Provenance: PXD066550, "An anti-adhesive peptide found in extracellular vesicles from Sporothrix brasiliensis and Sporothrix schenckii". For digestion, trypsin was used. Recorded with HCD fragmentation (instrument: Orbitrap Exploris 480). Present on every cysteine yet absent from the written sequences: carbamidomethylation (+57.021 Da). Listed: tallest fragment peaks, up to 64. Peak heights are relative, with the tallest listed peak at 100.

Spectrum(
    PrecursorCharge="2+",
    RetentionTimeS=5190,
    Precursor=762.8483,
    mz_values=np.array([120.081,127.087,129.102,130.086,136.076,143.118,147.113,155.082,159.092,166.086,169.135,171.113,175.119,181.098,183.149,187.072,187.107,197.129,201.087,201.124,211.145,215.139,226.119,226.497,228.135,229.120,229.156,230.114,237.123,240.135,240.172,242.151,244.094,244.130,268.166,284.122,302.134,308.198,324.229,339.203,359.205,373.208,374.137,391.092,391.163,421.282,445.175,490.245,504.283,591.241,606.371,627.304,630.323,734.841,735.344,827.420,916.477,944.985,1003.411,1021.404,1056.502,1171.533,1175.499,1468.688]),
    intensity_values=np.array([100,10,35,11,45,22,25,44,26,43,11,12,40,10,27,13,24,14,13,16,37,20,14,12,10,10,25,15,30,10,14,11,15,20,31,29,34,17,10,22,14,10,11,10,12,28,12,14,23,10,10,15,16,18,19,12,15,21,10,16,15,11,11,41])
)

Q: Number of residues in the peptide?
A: The peptide is 14 residues long.

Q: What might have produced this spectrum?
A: QDFAEATEEPGLAF (0.99)

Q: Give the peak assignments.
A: 166.09 -> y1, 237.12 -> y2, 504.28 -> y5, 244.09 -> b2, 391.16 -> b3, 591.24 -> b5, 1021.40 -> b9, 1175.50 -> b11, 374.14 -> b3-NH3, 445.18 -> b4-NH3, 1003.41 -> b9-H2O, 242.15 -> internal GLA, 268.17 -> internal PGL, 284.12 -> internal EPG, 302.13 -> internal EAT, 339.20 -> internal PGLA, 120.08 -> Imm-F

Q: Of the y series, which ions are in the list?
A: y1, y2 and y5.

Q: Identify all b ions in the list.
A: b2, b3, b5, b9 and b11.

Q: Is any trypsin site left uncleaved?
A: None.